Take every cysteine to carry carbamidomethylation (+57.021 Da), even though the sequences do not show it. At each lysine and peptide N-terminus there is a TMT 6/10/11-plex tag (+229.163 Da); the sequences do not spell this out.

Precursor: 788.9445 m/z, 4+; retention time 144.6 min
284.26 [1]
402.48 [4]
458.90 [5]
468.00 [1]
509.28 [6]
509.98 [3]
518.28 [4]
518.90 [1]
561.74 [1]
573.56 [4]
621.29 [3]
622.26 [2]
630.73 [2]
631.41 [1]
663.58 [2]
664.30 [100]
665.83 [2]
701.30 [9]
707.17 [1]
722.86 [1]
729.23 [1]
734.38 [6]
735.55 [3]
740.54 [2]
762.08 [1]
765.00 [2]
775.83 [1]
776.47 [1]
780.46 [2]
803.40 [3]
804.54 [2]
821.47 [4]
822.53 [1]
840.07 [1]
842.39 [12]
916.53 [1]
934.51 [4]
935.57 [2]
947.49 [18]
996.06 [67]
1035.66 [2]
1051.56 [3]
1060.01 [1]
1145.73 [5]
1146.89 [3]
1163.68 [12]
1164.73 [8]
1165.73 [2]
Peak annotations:
518.28	b7²⁺
621.29	b3
664.30	y15³⁺
701.30	y9²⁺ or y16-NH3³⁺
734.38	b4
735.55	b4 iso1
803.40	b5-H2O
821.47	b5
822.53	b5 iso1
842.39	y12²⁺
934.51	b6
935.57	b6 iso1
947.49	y14²⁺
1035.66	b7
1163.68	b8
1164.73	b8 iso1
Interpretation: DIYISLTQPPLPAIPFHFRPDEK
ID confidence: probable
Modified residues: only the fixed ones
Elemental formula: C144[13C]8H232N32[15N]2O38
Mass error: +0.4 ppm
Share of listed intensity explained: 59%
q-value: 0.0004
Species: Paratrimastix pyriformis
Order not shown by the fragments: D1-Y3, P10-L11, P12-K23

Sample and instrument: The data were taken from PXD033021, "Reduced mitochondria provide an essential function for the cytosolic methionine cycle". The sample originates from Paratrimastix pyriformis. Experimental condition: material: cells; tmt channels: differential centrifugation subcellular fractions (LOPIT). The sample was digested using trypsin. The peptide ions were fragmented by CID; the mass spectrometer was Orbitrap Fusion. Expect fragment mass errors of up to 0.5 m/z.